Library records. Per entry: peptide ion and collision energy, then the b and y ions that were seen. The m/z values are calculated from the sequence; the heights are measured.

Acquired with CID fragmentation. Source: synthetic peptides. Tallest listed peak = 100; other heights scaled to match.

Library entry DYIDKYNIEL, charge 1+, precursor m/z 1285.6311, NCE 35
374.229 1 y3
392.182 8 b3
488.271 2 y4
507.209 16 b4
635.304 64 b5
651.335 4 y5
779.430 26 y6
798.367 77 b6
894.457 35 y7
912.410 45 b7
1007.541 25 y8
1025.494 100 b8
1154.536 35 b9
1170.604 12 y9

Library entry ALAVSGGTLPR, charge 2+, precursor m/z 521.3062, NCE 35
175.119 1 y1
185.128 12 b2
256.166 27 b3
272.166 27 y5++
272.172 27 y2
344.193 1 y7++
355.234 28 b4
385.256 12 y3
393.727 3 y8++
429.246 21 y9++
442.266 22 b5
486.303 7 y4
499.287 9 b6
543.325 16 y5
556.309 3 b7
600.346 48 y6
657.357 8 b8
687.378 100 y7
770.441 18 b9
786.447 24 y8
857.484 29 y9
867.493 1 b10
970.568 1 y10

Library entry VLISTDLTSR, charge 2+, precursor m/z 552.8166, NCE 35
175.119 1 y1
213.160 40 b2
262.151 6 y2
296.158 1 y5++
326.244 18 b3
346.682 1 y6++
363.199 9 y3
390.198 1 y7++
413.276 7 b4
446.740 27 y8++
476.283 7 y4
514.324 4 b5
591.310 16 y5
629.350 5 b6
692.357 22 y6
742.435 4 b7
779.389 74 y7
843.482 4 b8
892.473 100 y8
930.514 1 b9
1005.557 2 y9

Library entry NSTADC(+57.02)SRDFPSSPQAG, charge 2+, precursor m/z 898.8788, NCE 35
275.135 1 y3
303.130 1 b3
372.188 28 y4
374.167 1 b4
459.220 7 y5
489.194 2 b5
504.196 1 b9++
531.254 1 y10++
546.252 1 y6
574.770 1 y11++
626.257 2 b11++
643.305 82 y7
649.225 1 b6
654.786 1 y12++
669.773 1 b12++
712.299 1 y13++
713.289 1 b13++
736.257 1 b7
747.818 2 y14++
761.815 1 b14++
790.373 9 y8
798.341 5 y15++
825.844 20 b15++
841.857 3 y16++
861.363 53 b16++
892.358 1 b8
905.400 1 y9
1007.385 11 b9
1061.501 3 y10
1148.533 4 y11
1154.453 100 b10
1251.506 4 b11
1308.564 4 y12
1338.538 9 b12
1423.591 4 y13
1425.570 53 b13
1494.628 2 y14
1522.623 1 b14
1595.675 1 y15

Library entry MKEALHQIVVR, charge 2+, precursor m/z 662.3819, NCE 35
260.143 9 b2
274.187 7 y2
287.157 1 b5++
373.256 12 y3
376.232 7 y6++
389.185 14 b3
432.774 3 y7++
460.222 9 b4
468.293 5 y8++
476.258 1 b8++
486.340 15 y4
525.792 1 b9++
532.814 32 y9++
573.307 24 b5
575.326 2 b10++
596.862 20 y10++
614.398 40 y5
710.365 23 b6
751.457 100 y6
838.424 10 b7
864.541 36 y7
935.578 41 y8
951.508 10 b8
1050.576 11 b9
1064.621 41 y9
1149.645 13 b10
1192.716 2 y10

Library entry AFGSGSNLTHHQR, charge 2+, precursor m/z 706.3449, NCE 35
219.113 2 b2
276.134 5 b3
303.178 19 y2
363.166 6 b4
420.188 1 b5
440.236 70 y3
453.239 3 y7++
496.755 19 y8++
507.220 9 b6
525.265 14 y9++
555.260 2 b11++
568.781 19 y10++
577.295 73 y4
597.292 70 y11++
619.289 11 b12++
621.263 11 b7
670.826 33 y12++
678.343 100 y5
734.347 2 b8
791.427 10 y6
835.394 6 b9
905.470 17 y7
972.453 33 b10
992.502 8 y8
1049.524 19 y9
1109.512 28 b11
1136.556 7 y10
1193.577 16 y11
1237.571 17 b12

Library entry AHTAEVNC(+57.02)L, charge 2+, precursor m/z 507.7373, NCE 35
191.098 1 b4++
209.103 4 b2
255.619 1 b5++
292.133 33 y2
305.153 1 b6++
310.151 2 b3
362.175 8 b7++
381.188 4 b4
406.175 38 y3
442.190 100 b8++
472.219 1 y8++
510.231 1 b5
609.299 50 b6
634.286 3 y5
705.324 2 y6
723.342 37 b7
806.371 2 y7
883.373 18 b8
943.430 1 y8

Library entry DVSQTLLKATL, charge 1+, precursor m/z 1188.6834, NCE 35
430.193 1 b4
432.282 7 y4
531.241 3 b5
545.366 7 y5
644.325 13 b6
658.450 5 y6
757.409 24 b7
759.497 3 y7
885.504 4 b8
887.556 1 y8
956.541 100 b9
974.588 5 y9
1057.589 48 b10
1073.656 9 y10

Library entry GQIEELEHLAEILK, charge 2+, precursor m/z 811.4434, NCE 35
260.197 16 y2
299.171 9 b3
373.281 33 y3
412.255 3 y7++
428.214 9 b4
468.725 1 b8++
502.324 28 y4
525.267 2 b9++
533.319 4 y9++
557.257 11 b5
560.785 9 b10++
573.361 49 y5
597.840 6 y10++
625.307 24 b11++
662.361 44 y11++
670.341 13 b6
681.849 7 b12++
686.445 46 y6
738.391 4 b13++
782.933 8 y13++
799.383 9 b7
823.504 87 y7
936.442 36 b8
952.546 100 y8
1049.526 54 b9
1065.630 78 y9
1120.563 47 b10
1194.673 59 y10
1249.606 96 b11
1323.715 57 y11
1362.690 72 b12
1436.800 22 y12
1475.774 44 b13